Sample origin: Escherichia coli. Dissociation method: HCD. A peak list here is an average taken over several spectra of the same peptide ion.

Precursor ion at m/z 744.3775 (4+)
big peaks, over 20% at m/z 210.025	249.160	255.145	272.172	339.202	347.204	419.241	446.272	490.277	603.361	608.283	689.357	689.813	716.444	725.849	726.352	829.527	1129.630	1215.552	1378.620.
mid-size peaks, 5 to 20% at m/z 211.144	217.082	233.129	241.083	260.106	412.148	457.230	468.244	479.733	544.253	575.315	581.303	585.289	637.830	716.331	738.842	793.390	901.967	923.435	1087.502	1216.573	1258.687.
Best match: RYHQMLEEQYPLQEN(deam)GQILLAFPR (99%)
Formula: C134H204N36O39S | Monoisotopic mass: 2973.4807 Da | Share of listed intensity explained: 65% | Bond coverage: 15 of 23 | From protein: Trans-aconitate 2-methyltransferase (tam, P76145) | Order taken from the database: R1-H3, L6-E7, P11-Q13, N15-Q17, P23-R24
What each peak is:
- 211.144: int(PL)
- 255.145: y2-17
- 260.106: int(QM)
- 272.172: y2
- 339.202: int(PLQ)
- 419.241: y3
- 457.230: b3
- 468.244: int(PLQE)
- 479.733: b7(2+)
- 490.277: y4
- 544.253: b8(2+)
- 585.289: b4
- 603.361: y5
- 608.283: b9(2+)
- 689.813: b10(2+)
- 716.331: b5
- 716.444: y6
- 829.527: y7
- 923.435: b14(2+)
- 1087.502: b8
- 1129.630: y10
- 1215.552: b9
- 1216.573: b9 iso1
- 1258.687: y11
- 1378.620: b10